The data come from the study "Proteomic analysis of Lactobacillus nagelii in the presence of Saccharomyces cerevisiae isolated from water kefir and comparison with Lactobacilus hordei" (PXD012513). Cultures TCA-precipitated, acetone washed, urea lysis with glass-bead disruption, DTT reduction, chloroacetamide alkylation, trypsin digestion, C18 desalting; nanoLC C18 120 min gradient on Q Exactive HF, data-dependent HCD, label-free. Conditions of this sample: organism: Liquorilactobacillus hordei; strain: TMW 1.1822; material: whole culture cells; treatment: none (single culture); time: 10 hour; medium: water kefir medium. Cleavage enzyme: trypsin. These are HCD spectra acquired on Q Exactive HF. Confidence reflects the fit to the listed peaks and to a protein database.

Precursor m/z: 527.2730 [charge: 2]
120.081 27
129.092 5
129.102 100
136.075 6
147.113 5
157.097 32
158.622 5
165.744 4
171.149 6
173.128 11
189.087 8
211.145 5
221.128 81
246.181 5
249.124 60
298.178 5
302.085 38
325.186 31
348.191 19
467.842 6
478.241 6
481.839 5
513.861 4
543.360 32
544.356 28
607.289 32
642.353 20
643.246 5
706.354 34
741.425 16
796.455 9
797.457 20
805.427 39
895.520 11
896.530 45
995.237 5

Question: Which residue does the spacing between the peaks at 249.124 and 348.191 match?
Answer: That is a gap of 99.067, so it matches valine (V) (residue mass 99.068).

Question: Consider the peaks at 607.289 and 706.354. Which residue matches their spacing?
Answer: Measured gap 99.065 versus residue mass 99.068: a match to valine (V).

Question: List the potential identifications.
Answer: TFVVEVM(ox)GR
Confidence: 99%
Alternatives: n/a

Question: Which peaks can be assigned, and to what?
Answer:
Imm-F: 120.081
a2: 221.128
b2: 249.124
b3: 348.191
y4: 478.241
y5: 607.289
y6-CH4SO: 642.353
y6: 706.354
y7-CH4SO: 741.425
y7: 805.427

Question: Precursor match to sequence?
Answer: Against the calculated m/z of 527.2735, the error is -1.0 ppm.

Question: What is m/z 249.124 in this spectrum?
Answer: Assignment for m/z 249.124: b2, i.e. the first 2 residues (TF), charge 1+.